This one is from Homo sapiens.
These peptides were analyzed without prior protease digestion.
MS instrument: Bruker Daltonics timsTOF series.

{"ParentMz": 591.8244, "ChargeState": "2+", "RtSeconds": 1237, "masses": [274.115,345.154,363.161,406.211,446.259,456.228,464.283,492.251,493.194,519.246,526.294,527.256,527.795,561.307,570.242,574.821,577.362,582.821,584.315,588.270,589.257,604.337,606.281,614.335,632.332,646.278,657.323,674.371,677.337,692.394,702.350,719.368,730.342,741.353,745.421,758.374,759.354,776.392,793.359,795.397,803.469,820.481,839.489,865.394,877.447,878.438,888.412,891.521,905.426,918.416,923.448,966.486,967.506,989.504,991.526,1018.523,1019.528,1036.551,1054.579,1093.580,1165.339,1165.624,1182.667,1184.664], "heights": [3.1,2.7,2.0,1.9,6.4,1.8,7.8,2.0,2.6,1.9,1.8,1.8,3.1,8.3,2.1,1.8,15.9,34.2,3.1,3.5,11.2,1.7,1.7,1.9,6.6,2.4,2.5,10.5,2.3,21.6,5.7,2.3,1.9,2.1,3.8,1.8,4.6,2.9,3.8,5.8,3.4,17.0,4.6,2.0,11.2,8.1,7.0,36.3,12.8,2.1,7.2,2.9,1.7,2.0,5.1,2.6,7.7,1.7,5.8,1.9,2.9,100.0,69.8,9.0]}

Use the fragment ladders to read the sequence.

Precursor m/z 591.8244 at 2+ works out to 1181.634 Da neutral mass.

y series, C-terminal end first, starting from the mass of water plus a proton (19.018):
y? 464.283: +445.265 = a gap, left open
y? 577.362: +113.079 = L/I
y? 692.394: +115.032 = D
y? 820.481: +128.087 = K
y? 891.521: +71.040 = A
y? 1054.579: +163.058 = Y
Taking the last y ion from MH+ leaves 128.06 = Q

Here is the b series, read from the N-terminus and starting from a proton (1.007):
b? 363.161: +362.154 = a gap, left open
b? 606.281: +243.120 = perhaps D + K, or G + W, or R + S (order unknown)
b? 719.368: +113.087 = L/I
b? 776.392: +57.024 = G
b? 923.448: +147.056 = F
b? 1036.551: +113.103 = L/I
The whole peptide (MH+ - H2O) lies 128.08 above the last b ion, matching K

Spectrum assigned to QYAKDIGFIK (calc. 1181.644 Da). Telling L from I takes more than these masses.

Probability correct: 99%
Ion assignments:
- 891.52: y8
- 582.82: prec-H2O(2+)
- 692.39: y6
- 820.48: y7
- 577.36: y5
- 905.43: b8-H2O
- 589.26: b5-NH3
- 674.37: y6-H2O
- 464.28: y4
- 1019.53: b9-NH3
- 923.45: b8
- 446.26: y8(2+)
- 1054.58: y9
- 702.35: b6-NH3
- 759.35: b7-NH3
- 588.27: b5-H2O
- 803.47: y7-NH3
- 527.80: y9(2+)
- 274.12: b2-H2O
- 776.39: b7
- 345.15: b3-H2O
- 1018.52: b9-H2O
- 719.37: b6
- 363.16: b3
- 758.37: b7-H2O
- 1036.55: b9
- 606.28: b5